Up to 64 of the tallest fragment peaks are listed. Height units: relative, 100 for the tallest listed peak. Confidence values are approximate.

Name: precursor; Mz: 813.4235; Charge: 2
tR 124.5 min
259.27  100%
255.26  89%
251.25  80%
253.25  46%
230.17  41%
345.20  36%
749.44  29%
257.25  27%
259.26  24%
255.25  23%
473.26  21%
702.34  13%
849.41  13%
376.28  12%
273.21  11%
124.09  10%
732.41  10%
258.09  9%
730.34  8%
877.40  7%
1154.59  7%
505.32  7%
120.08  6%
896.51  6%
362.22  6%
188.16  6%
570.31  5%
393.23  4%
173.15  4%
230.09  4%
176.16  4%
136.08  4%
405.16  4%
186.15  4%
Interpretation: [TMT6plex]-DQPC[Carbamidomethyl]FPFEK[TMT6plex], probability 99%
Modified residues: a TMT 6/10/11-plex tag on the N-terminus, carbamidomethylation on C4 and a TMT 6/10/11-plex tag on K9; Explained intensity: 32%; Cleavages seen: 7 of 8; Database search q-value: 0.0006; Order not fixed by the main ion series: P6-F7
Marked peaks:
ion	m/z
F immonium	120.08
whole tag	230.17
b1	345.20
y1	376.28
internal PC[Carbamidomethyl]F	405.16
b2	473.26
y2	505.32
b3	570.31
a4	702.34
b4	730.34
y4-17	732.41
y4	749.44
a5	849.41
b5	877.40
y5	896.51

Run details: Organism(s): Mytilus galloprovincialis. Recorded for this sample: run type: fraction series; material: hemocytes; tmt mix: 5 control and 5 Vibrio splendidus infected pools; fraction: high pH fraction 5. Proteins were digested with trypsin. The peptides were measured on LTQ Orbitrap Elite.